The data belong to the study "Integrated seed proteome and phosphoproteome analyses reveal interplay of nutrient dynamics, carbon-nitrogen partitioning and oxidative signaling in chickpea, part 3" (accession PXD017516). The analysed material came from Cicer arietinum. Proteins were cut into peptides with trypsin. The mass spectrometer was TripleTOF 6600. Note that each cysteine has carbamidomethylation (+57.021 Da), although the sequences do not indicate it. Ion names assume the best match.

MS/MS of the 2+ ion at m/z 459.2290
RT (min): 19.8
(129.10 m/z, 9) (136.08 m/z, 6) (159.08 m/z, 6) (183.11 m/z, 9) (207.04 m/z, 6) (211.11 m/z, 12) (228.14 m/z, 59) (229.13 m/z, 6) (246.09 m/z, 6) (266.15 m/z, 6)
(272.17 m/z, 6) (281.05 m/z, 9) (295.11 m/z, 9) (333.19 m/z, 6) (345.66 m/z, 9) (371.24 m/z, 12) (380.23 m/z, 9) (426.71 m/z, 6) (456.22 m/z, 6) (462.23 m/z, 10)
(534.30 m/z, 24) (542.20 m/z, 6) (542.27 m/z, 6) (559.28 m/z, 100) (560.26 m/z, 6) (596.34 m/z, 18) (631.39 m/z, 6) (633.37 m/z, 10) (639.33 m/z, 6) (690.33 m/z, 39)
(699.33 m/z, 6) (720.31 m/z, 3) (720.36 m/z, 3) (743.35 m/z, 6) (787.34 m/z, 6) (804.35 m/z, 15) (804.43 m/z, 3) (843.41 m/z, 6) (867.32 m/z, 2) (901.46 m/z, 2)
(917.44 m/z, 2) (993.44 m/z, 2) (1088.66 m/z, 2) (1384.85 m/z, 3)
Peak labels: y5 at 559.28; b2 at 228.14; y6 at 690.33; y7 at 804.35; b2-NH3 at 211.11; y4 at 462.23; y6++ at 345.66; int. AS at 159.08; y3 at 333.19; b7 at 743.35; y7-NH3 at 787.34
Rank 1: LNMPEASR (99%)
Matched intensity: 55% | From protein: Protein transport protein SEC23 (LOC101515528, A0A1S2XU25) | Position in protein: 367-374 | Measured neutral mass: 916.443 Da